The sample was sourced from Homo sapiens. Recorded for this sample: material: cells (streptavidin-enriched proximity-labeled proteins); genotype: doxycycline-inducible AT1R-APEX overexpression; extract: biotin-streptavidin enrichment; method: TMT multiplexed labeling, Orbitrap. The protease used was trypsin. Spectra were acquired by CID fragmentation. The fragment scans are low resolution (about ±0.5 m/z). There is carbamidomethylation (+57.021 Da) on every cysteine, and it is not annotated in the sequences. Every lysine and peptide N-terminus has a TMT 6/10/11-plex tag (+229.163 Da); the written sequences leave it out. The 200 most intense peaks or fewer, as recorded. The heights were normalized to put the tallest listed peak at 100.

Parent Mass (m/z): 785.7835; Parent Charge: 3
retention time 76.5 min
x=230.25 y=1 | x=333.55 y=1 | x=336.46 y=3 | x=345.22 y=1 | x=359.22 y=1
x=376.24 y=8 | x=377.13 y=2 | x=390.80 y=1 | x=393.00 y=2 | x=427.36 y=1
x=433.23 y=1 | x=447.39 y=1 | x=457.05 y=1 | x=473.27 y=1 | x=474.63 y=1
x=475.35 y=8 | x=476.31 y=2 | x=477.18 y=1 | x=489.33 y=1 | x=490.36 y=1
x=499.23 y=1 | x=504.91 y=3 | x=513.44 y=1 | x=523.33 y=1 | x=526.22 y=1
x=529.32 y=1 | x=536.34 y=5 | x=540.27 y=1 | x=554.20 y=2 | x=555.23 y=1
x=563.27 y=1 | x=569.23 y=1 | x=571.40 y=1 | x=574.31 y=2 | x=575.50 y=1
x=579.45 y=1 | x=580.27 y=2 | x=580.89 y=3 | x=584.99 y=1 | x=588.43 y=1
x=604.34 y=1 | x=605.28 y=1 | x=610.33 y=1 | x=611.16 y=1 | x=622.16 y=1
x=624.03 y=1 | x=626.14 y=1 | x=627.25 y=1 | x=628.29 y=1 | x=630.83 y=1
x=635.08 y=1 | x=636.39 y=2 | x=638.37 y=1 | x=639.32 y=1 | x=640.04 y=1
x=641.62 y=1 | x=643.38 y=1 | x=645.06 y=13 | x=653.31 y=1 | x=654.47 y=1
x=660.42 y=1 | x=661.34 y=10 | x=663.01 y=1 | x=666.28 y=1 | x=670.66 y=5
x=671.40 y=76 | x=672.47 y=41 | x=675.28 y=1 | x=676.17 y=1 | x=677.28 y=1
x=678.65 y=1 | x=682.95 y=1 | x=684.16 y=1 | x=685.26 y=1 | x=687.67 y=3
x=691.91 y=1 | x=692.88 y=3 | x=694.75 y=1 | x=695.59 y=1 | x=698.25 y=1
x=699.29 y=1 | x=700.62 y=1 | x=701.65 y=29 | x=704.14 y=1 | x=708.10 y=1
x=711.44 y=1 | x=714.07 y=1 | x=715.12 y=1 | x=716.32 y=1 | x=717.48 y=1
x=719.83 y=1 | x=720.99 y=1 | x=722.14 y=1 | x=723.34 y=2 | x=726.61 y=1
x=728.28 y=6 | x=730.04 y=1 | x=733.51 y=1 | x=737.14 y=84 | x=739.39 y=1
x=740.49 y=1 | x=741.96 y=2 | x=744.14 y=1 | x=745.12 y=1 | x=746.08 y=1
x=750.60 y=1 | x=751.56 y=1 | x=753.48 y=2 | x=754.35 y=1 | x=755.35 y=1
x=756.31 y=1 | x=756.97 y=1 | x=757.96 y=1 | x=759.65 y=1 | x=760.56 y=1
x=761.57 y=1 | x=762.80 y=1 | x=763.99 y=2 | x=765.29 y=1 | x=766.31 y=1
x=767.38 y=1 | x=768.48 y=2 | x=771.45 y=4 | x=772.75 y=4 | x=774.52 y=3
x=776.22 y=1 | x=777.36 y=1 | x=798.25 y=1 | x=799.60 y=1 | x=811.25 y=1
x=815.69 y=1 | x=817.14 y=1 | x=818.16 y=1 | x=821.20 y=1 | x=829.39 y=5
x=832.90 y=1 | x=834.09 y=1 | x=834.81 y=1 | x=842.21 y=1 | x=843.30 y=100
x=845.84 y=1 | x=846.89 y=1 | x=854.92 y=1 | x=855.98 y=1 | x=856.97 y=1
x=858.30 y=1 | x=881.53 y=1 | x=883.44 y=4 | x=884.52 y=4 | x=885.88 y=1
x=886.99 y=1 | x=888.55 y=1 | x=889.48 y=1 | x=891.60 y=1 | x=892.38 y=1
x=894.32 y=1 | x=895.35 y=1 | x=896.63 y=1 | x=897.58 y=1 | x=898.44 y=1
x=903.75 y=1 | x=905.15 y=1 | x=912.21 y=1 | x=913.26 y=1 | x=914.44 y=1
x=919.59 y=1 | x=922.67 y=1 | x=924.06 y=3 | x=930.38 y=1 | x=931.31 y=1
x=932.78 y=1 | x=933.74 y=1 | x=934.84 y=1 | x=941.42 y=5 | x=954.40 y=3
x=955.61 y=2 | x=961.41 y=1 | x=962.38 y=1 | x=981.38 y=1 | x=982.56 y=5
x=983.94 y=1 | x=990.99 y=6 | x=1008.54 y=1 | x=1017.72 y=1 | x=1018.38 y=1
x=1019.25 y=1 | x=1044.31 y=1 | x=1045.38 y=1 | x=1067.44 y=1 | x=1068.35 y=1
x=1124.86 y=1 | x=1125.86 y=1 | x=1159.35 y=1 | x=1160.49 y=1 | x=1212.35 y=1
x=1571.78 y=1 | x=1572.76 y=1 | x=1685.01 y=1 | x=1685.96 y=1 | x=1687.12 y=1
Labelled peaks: 376.24 = y1 | 475.35 = y2 | 574.31 = y3 | 671.40 = y4 | 336.46 = y4++ | 393.00 = y5++ | 829.39 = b5 | 645.06 = b9++ | 701.65 = b10++ | 737.14 = b11++ | 843.30 = b13++ | 941.42 = b15++ | 990.99 = b16++ | 377.13 = y1 M+1 | 476.31 = y2 M+1 | 672.47 = y4 M+1
Proposed sequence: DHSFLTNDELAVLPVVK [secure, 99%]
PTMs: only the fixed ones
Molecular formula: C102[13C]8H177N23[15N]2O31
Theoretical neutral mass: 2354.3251 Da
Precursor mass error: +1.5 ppm
Share of listed intensity explained: 69%
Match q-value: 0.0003
Source protein: Tyrosine-protein phosphatase non-receptor type 13 (PTPN13, Q12923)
Residues: 2169-2185
Observed mass: 2354.329 Da
Residues the ladder does not order: D1-L5, T6-E9